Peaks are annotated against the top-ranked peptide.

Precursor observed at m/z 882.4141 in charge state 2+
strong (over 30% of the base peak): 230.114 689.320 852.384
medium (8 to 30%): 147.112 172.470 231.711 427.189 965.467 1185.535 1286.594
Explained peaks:
mz,ion
147.112,y1 +K
689.320,y7
852.384,y8 +Y
965.467,y9 +I
1185.535,y11 +GY
1286.594,y12 +T
230.114,b2 +TQ
Matches:
1. TQFTTGYIYGQDANGK: 90%
Modified residues: none | Molecular formula: C78H114N20O27 | Theoretical neutral mass: 1762.8162 Da | Error: -1.5 ppm | Intensity explained: 88% | Cleavages seen: 7 of 15 | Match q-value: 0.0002 | Neutral mass: 1762.814 Da

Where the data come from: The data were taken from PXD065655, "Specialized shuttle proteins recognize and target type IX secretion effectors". Organism of origin: Flavobacterium johnsoniae. Protein digestion was performed with trypsin. Instrument of acquisition: Q Exactive Plus. Processing: isotope clusters collapsed and converted to charge 1; other peaks left as measured.